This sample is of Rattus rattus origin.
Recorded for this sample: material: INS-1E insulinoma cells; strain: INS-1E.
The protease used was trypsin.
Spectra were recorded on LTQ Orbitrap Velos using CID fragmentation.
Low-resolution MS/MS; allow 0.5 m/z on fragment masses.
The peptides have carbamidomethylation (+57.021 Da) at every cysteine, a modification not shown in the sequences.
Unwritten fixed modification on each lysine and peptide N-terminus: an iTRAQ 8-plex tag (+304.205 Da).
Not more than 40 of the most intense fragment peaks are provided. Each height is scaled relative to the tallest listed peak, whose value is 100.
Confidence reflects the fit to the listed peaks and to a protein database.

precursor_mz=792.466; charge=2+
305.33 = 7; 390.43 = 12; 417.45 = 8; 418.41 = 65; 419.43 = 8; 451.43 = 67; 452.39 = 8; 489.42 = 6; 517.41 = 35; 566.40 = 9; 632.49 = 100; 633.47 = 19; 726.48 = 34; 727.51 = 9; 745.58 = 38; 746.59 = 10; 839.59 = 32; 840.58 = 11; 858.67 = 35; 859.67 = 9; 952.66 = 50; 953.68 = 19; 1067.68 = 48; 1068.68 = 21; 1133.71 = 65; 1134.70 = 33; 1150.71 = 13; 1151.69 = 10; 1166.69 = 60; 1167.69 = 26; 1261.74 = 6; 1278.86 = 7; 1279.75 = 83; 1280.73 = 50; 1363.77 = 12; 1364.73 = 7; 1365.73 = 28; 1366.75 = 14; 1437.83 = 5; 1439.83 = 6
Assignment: LVDIICDK
Match probability: 99%
Chemical formula: C56[13C]14H122N16[15N]2O20S | Cleavages seen: 7 of 7 | Neutral mass: 1582.917 Da | Order not fixed by the main ion series: none
Assignments: 390.43 (a(1)), 418.41 (b(1)), 419.43 (b(1) M+1), 451.43 (y(1)), 452.39 (y(1) M+1), 489.42 (a(2)), 517.41 (b(2)), 566.40 (y(2)), 632.49 (b(3)), 633.47 (b(3) M+1), 726.48 (y(3)), 727.51 (y(3) M+1), 745.58 (b(4)), 746.59 (b(4) M+1), 839.59 (y(4)), 840.58 (y(4) M+1), 858.67 (b(5)), 859.67 (b(5) M+1), 952.66 (y(5)), 953.68 (y(5) M+1), 1067.68 (y(6)), 1068.68 (y(6) M+1), 1133.71 (b(7)), 1134.70 (b(7) M+1), 1166.69 (y(7)), 1167.69 (y(7) M+1)